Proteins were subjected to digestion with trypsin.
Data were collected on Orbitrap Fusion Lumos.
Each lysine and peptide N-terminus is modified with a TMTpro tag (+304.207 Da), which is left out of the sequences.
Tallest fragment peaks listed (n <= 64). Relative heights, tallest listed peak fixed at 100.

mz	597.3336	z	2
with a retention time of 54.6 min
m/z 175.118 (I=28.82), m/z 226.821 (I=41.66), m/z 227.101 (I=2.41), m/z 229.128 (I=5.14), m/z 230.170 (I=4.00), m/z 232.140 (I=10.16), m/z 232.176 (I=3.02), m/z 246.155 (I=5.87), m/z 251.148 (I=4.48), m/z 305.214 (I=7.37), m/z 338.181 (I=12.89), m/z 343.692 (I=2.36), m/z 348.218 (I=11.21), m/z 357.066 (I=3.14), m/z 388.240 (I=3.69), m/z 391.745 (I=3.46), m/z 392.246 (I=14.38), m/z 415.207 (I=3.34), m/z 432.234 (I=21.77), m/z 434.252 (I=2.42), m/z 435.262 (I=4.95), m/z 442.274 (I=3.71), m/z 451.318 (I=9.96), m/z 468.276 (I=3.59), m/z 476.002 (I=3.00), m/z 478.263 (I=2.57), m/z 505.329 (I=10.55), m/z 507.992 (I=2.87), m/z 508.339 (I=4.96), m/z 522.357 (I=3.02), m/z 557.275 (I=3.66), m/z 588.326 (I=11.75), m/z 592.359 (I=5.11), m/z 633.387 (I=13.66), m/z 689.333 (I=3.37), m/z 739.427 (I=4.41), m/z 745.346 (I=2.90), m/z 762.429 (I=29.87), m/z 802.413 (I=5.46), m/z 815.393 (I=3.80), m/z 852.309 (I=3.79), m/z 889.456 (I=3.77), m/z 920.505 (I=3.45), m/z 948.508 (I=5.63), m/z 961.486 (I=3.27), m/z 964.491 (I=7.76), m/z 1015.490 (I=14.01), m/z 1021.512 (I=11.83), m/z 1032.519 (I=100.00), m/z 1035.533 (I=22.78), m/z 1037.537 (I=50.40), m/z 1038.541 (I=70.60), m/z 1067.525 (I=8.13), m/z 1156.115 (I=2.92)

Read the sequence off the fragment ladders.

The precursor ion at m/z 597.3336 carries charge 2+, so its neutral mass is 1192.653 Da.

y series, reading in from the C-terminus, initial value water plus a proton (19.018):
y1 175.118: +156.100 = R
y2 246.155: +71.037 = A
y3 432.234: +186.079 = W
y5 689.333: +257.099 = a gap consistent with A + W, or E + Q
y6 802.413: +113.080 = L/I
MH+ - last y ion: 391.25 = S with the terminal +304.21

b ions in order from the N-terminus, measured from a proton (1.007):
b1 392.246: +391.239 = S with the terminal +304.21
b2 505.329: +113.083 = L/I
b3 633.387: +128.058 = Q
b4 762.429: +129.042 = E
b5 948.508: +186.079 = W
From: last b ion; to: whole peptide (MH+ - H2O); difference: 227.14 = a gap consistent with A + R, or L/I + N, or Q + V

The matched peptide reads SIQEWAR and has a calculated mass of 1192.653 Da. Note that the steps do not separate L from I.

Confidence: very strong, 99%
Interpreted peaks:
175.12 → y1
229.13 → y2-NH3
246.16 → y2
305.21 → whole tag
392.25 → b1
415.21 → y3-NH3
432.23 → y3
505.33 → b2
588.33 → parent-H2O 2+
633.39 → b3
689.33 → y5
762.43 → b4
802.41 → y6
948.51 → b5